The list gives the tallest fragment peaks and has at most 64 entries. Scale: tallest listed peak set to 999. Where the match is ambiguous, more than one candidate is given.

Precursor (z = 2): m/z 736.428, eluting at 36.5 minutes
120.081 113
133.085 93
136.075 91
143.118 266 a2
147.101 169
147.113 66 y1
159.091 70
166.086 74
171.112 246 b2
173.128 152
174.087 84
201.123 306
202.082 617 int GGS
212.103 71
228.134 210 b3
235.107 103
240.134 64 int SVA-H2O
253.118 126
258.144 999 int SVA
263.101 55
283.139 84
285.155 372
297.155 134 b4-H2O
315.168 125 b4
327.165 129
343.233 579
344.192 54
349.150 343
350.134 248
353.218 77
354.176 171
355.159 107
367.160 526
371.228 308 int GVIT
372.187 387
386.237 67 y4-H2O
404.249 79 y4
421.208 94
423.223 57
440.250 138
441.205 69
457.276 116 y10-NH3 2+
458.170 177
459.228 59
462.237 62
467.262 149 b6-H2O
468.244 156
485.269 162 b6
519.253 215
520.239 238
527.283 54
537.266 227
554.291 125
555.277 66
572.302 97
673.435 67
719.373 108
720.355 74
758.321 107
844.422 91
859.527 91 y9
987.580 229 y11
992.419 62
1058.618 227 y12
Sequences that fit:
* LGGSVAGASVGVITGVK	confident, 99%
Modifications: none
Elemental formula: C64H114N18O21
Monoisotopic mass: 1470.8406 Da
Matched intensity: 38%
Bonds covered: 8 of 16
Neutral mass: 1470.841 Da
Termini: one end was not made by the enzyme

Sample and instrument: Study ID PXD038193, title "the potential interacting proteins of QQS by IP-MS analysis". Origin (species): Arabidopsis thaliana. The study looks for proteins that interact with QQS in Arabidopsis anthers at flower stages 12-15. Anthers from plants overexpressing tagged QQS (35S:QQS-Flag or 35S:QQS-GFP) and from wild type were immunoprecipitated with anti-FLAG or anti-GFP and analysed by MS. Wild type serves as the background control for each tag. The digesting enzyme was trypsin. The fragmentation method was HCD, and the measurements were made on LTQ.